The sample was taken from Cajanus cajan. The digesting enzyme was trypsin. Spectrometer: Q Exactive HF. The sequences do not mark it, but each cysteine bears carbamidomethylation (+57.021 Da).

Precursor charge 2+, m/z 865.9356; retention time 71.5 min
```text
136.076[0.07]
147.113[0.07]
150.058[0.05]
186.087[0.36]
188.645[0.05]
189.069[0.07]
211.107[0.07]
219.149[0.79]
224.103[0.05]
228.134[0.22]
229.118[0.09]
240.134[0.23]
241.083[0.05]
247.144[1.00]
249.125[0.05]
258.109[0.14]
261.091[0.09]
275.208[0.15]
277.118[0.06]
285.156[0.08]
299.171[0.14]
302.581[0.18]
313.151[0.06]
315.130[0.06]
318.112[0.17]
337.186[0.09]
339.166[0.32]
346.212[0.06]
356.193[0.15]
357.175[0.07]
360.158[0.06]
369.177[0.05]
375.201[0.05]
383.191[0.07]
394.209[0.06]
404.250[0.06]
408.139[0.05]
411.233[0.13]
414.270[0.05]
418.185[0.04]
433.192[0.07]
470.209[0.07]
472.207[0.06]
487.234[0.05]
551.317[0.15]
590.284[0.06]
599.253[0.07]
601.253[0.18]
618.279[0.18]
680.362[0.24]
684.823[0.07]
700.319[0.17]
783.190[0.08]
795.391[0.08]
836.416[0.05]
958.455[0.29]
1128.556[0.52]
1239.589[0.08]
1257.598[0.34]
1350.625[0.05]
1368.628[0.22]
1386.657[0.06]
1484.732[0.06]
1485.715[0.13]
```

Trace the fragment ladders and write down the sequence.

Converting the precursor at m/z 865.9356 (2+) to neutral mass gives 1729.857 Da.

The y series is read from the C-terminus and starts from water plus a proton (19.018):
y1 147.113: +128.095 = K
y2 275.208: +128.095 = K
y3 404.250: +129.042 = E
y4 551.317: +147.067 = F
y5 680.362: +129.045 = E
y6 795.391: +115.029 = D
y7 958.455: +163.064 = Y
y9 1128.556: +170.101 = a gap that could be A + V, or G + L/I
y10 1257.598: +129.042 = E
y12 1484.732: +227.134 = a gap that could be A + R, or L/I + N, or Q + V
Subtracting the last y ion from MH+: 246.13 = a gap that could be F + V

The b-ion series, read from the N-terminus, with a start of 1.007 (one proton):
b2 247.144: +246.137 = a gap that could be F + V
b3 346.212: +99.068 = V

The complement of y 1257.598 lies 128.06 from b 346.212: Q

Putting the steps together: (246.137 Da)VQE(170.101 Da)YDEFEKK. This is not a full sequence.

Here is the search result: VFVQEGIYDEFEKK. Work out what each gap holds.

Gap 246.137 -> VF (246.137)
Gap 170.101 -> GI (170.106)
Total: 1729.856 Da calculated, 1729.857 Da from the precursor.

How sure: very high
What each peak is: 136.076 = immonium Y; 147.113 = y1; 219.149 = a2; 228.134 = int VQ; 247.144 = b2; 249.125 = int EF-CO; 258.109 = int QE; 275.208 = y2; 277.118 = int EF; 315.130 = int QEG; 339.166 = int VQE-H2O; 346.212 = b3; 357.175 = int VQE; 375.201 = int FVQ; 404.250 = y3; 408.139 = int YDE; 551.317 = y4; 680.362 = y5; 684.823 = y11-NH3++; 795.391 = y6; 958.455 = y7; 1128.556 = y9; 1239.589 = y10-H2O; 1257.598 = y10; 1368.628 = y11-NH3; 1484.732 = y12